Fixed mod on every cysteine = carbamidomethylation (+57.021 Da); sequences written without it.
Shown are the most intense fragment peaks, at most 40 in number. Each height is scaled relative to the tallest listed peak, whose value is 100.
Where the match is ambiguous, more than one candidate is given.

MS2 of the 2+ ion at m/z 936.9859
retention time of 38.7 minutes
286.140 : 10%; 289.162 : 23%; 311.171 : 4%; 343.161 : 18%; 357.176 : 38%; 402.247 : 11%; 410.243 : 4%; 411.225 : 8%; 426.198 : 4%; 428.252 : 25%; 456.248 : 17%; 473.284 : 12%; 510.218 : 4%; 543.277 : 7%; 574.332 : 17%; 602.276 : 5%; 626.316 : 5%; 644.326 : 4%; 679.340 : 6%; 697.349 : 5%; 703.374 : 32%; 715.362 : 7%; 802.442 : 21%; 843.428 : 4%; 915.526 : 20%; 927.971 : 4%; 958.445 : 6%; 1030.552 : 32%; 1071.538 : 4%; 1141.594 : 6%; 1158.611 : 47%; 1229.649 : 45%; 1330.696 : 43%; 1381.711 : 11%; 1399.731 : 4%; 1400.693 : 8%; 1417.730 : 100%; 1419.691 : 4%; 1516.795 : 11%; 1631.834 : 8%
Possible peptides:
1. AGIDVSTAQDLVETALGGR (99%)
PTMs: none
Molecular formula: C78H133N23O30
Backbone bonds with an ion: 14 of 18
Source protein: Heavy metal efflux pump, CzcA family (MXAN_7437, Q1CVN1)
Residues: 725-743
Organism: Myxococcus xanthus
Order not shown by the fragments: A1-I3, G17-R19
Explained peaks: 1417.730 y14; 1158.611 y11; 1229.649 y12; 1330.696 y13; 357.176 b4; 1030.552 y10; 703.374 y7; 428.252 a5; 289.162 y3; 802.442 y8; 915.526 y9; 456.248 b5; 574.332 y6; 473.284 y5; 402.247 y4; 1516.795 y15; 286.140 internal GID; 1631.834 y16; 1400.693 b14; 715.362 b8; 543.277 b6; 958.445 b10; 1141.594 y11-NH3; 697.349 b8-H2O; 626.316 b7-H2O; 644.326 b7; 843.428 b9; 1071.538 b11

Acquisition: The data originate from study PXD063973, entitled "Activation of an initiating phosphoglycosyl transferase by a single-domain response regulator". Derived from Myxococcus xanthus DK 1622. Digestion enzyme: trypsin. Instrument: Orbitrap Exploris 480 (fragmentation by HCD).